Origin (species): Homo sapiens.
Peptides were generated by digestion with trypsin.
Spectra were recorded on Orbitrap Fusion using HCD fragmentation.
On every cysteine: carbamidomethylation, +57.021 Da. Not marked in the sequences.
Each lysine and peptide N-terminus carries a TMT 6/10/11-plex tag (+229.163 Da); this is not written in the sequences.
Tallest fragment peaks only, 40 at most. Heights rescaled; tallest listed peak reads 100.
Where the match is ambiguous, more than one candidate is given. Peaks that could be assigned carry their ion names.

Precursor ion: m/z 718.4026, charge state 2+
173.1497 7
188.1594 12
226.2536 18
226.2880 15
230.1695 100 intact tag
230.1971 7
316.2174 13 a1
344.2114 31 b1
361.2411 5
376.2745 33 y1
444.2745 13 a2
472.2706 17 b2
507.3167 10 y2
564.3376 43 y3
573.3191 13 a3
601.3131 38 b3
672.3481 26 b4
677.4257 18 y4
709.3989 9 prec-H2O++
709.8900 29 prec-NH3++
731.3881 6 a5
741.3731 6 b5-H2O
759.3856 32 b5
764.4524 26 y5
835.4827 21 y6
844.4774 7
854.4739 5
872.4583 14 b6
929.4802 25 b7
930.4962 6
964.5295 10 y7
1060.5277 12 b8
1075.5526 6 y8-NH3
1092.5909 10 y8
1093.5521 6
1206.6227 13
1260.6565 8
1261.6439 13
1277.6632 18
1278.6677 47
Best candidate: NQEASLGMK, 99%
PTMs: only the fixed ones
Molecular formula: C55[13C]8H108N14[15N]2O19S
Theoretical neutral mass: 1434.7906 Da
Precursor error: +0.0 ppm
Bond coverage: 8 of 8
Protein: SPATS2-like protein (SPATS2L, Q9NUQ6)
Precursor neutral mass: 1434.791 Da
Order taken from the database: none